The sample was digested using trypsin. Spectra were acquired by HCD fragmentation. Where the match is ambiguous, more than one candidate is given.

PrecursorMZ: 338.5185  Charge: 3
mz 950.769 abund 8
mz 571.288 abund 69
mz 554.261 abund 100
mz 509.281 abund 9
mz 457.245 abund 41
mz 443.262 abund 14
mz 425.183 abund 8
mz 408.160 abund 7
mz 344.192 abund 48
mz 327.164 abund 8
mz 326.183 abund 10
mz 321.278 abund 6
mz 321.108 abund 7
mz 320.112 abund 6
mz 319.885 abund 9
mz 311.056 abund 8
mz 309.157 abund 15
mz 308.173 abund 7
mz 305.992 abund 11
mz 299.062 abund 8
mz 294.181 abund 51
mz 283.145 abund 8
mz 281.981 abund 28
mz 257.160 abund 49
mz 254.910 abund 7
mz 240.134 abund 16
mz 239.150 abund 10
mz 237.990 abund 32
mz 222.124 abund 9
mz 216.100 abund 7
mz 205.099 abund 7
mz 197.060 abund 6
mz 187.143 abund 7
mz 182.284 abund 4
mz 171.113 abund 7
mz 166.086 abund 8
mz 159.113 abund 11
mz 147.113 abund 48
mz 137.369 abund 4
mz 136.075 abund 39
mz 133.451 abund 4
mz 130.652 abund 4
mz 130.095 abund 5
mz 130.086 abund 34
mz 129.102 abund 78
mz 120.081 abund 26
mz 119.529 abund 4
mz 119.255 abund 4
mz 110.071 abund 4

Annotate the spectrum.
554.261 is y4-NH3; 129.102 is y1-H2O; 571.288 is y4; 294.181 is y2; 257.160 is b2; 344.192 is b3; 147.113 is y1; 457.245 is y3; 136.075 is immonium Y; 130.086 is y1-NH3; 120.081 is b2-H2O^2+; 240.134 is b2-NH3; 443.262 is b4; 326.183 is b3-H2O; 239.150 is b2-H2O; 327.164 is b3-NH3; 425.183 is int(NYF); 216.100 is int(QS)

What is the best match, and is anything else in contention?
KQSVNYFK (secure)

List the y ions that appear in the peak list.
y1, y2, y3 and y4.

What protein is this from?
Syndetin (VPS50, Q96JG6), residues 443 to 450.

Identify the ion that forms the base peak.
The signal at m/z 554.261 corresponds to y4-NH3, namely the last 4 residues (NYFK), charge 1+ after loss of ammonia.